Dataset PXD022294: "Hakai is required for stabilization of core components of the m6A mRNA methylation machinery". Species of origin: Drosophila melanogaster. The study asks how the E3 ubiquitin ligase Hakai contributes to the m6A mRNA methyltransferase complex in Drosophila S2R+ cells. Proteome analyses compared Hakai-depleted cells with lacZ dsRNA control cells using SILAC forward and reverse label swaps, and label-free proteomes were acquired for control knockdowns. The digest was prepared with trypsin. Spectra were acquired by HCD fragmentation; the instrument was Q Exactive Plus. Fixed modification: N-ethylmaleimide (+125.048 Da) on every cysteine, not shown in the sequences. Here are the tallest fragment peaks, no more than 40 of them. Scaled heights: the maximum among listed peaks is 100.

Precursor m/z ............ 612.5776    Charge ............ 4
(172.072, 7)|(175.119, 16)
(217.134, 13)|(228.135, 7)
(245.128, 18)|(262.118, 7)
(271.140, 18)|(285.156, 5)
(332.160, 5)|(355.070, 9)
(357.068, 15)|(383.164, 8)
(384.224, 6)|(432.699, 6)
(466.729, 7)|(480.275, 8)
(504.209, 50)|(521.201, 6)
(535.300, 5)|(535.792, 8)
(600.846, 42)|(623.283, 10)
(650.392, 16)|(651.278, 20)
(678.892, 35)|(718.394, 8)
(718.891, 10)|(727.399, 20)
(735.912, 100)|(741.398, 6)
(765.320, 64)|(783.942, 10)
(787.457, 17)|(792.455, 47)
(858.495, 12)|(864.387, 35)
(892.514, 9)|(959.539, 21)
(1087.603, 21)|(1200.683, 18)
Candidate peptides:
1. [Delta:H(2)C(2)]-FASGDFNVINGVLQTAHSLFKR (confidence 85%)
Modified residues: an acetaldehyde adduct on the N-terminus; Precursor error: +2.3 ppm; Cleavages seen: 15 of 21; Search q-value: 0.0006; Protein match: Exportin-2 (Cse1, Q9XZU1)
Assigned peaks:
(172.072, 7) internal-NG|(175.119, 16) y1
(217.134, 13) a2|(228.135, 7) internal-IN
(245.128, 18) b2|(262.118, 7) internal-FN
(271.140, 18) internal-NGV|(285.156, 5) internal-ING
(332.160, 5) b3|(355.070, 9) ?
(357.068, 15) ?|(383.164, 8) ?
(384.224, 6) internal-VING|(432.699, 6) ?
(466.729, 7) ?|(480.275, 8) y8++
(504.209, 50) b5|(521.201, 6) ?
(535.300, 5) y9-H2O++|(535.792, 8) y9-NH3++
(600.846, 42) y10++|(623.283, 10) a6
(650.392, 16) y5|(651.278, 20) b6
(678.892, 35) y12++|(718.394, 8) ?
(718.891, 10) ?|(727.399, 20) y13-NH3++
(735.912, 100) y13++|(741.398, 6) ?
(765.320, 64) b7|(783.942, 10) y14-NH3++
(787.457, 17) y6|(792.455, 47) y14++
(858.495, 12) y7|(864.387, 35) b8
(892.514, 9) ?|(959.539, 21) y8
(1087.603, 21) y9|(1200.683, 18) y10